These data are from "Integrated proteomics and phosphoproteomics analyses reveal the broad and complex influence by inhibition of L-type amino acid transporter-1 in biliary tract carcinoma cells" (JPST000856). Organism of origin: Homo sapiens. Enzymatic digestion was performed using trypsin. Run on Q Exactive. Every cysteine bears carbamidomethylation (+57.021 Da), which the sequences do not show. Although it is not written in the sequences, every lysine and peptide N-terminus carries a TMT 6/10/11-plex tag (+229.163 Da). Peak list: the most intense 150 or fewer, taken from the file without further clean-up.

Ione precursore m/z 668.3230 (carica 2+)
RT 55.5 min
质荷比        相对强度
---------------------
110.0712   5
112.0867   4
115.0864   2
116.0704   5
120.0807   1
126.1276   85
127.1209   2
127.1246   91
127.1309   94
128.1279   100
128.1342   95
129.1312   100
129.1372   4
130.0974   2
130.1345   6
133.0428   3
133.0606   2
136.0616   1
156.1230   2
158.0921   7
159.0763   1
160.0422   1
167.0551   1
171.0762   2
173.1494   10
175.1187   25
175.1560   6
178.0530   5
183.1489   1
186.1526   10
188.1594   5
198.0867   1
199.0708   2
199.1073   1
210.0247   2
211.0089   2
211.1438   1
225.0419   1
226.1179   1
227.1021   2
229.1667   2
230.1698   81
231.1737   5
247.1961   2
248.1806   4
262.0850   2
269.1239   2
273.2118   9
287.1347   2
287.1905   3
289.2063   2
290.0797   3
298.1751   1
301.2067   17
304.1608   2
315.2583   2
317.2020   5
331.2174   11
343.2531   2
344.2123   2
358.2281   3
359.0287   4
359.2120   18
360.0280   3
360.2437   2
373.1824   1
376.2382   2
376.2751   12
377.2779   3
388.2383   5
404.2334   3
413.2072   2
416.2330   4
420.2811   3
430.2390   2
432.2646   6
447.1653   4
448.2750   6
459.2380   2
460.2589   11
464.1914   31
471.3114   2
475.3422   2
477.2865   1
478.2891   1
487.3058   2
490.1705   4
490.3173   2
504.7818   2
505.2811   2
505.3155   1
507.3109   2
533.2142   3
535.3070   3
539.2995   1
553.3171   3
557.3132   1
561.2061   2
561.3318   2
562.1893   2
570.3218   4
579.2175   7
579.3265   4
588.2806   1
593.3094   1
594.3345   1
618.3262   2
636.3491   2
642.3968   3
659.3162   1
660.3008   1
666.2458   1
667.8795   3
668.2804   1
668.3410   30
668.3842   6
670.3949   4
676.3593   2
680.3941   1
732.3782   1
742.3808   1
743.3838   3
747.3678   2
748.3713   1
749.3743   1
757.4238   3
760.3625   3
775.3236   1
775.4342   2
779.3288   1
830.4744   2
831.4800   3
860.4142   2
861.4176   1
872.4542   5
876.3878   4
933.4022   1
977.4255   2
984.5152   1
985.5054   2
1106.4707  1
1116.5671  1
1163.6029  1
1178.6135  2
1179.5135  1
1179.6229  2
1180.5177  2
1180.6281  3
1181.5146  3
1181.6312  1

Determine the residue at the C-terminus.
Arginine (R).

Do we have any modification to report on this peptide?
Yes. Reportable: deamidation on N6.

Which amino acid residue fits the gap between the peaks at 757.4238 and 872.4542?
Observed 115.0304, residue mass 115.0269, matched to asparagine (N) with deamidation.

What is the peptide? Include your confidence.
1. ETPLSN[Deamidated]CER, 99%

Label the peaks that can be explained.
175.12 = y1; 304.16 = y2; 464.19 = y3; 579.22 = y4; 666.25 = y5; 779.33 = y6; 876.39 = y7; 977.43 = y8; 359.21 = b1; 460.26 = b2; 557.31 = b3; 670.39 = b4; 757.42 = b5; 872.45 = b6; 158.09 = y1-NH3; 287.13 = y2-NH3; 447.17 = y3-NH3; 561.21 = y4-H2O; 562.19 = y4-NH3; 539.30 = b3-H2O; 331.22 = a1; 432.26 = a2; 642.40 = a4; 659.32 = p-H2O++; 298.18 = int. PLS; 112.09 = immonium R-NH3; 133.04 = immonium C(cam); 230.17 = intact tag; 126.13 = tag reporter; 127.12 = tag reporter; 127.12 = tag reporter; 127.13 = tag reporter; 128.13 = tag reporter; 128.13 = tag reporter; 129.13 = tag reporter; 129.14 = tag reporter; 130.13 = tag reporter; 231.17 = intact tag M+1